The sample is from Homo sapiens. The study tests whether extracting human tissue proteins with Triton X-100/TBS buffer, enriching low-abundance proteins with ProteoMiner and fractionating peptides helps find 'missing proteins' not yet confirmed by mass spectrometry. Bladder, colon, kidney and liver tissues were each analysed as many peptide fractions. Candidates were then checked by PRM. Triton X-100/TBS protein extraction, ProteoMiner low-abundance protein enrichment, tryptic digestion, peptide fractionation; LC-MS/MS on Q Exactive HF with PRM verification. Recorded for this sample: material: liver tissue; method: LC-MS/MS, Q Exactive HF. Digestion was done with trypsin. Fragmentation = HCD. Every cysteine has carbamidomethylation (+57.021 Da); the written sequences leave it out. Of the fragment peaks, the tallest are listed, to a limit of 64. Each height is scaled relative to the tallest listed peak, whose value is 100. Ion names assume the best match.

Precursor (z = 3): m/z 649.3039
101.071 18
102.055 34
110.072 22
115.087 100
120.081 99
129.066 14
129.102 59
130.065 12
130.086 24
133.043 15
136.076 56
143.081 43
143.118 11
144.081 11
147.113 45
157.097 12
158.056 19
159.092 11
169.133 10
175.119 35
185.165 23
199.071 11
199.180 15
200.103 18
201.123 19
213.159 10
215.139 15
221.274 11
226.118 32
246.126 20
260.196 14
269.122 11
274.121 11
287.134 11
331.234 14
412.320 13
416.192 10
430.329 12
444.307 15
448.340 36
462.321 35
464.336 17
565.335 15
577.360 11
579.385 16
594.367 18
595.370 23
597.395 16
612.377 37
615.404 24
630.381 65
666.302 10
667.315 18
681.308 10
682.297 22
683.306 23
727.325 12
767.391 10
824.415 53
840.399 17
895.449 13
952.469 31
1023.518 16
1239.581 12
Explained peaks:
ion	m/z
y1	147.113
y2	260.196
y3	331.234
y5	565.335
y7	767.391
y8	824.415
y9	895.449
y10	952.469
y11	1023.518
y13	1239.581
b1	143.081
b2	200.103
b3	287.134
y1-H2O	129.102
y1-NH3	130.086
b3-H2O	269.122
b4-H2O	416.192
a1	115.087
E immonium	102.055
F immonium	120.081
C(cam) immonium	133.043
Possible sequences: {"(carb)-VGSFCLSEAGAGSDSFALK": "99%"}
Theoretical neutral mass: 1944.8887 Da
Error: +0.6 ppm
Explained intensity: 43%
Cleavages seen: 13 of 18
From protein: Short/branched chain specific acyl-CoA dehydrogenase, mitochondrial (ACADSB, P45954)
Residues: 171-189
Organism: Homo sapiens
Neutral mass: 1944.890 Da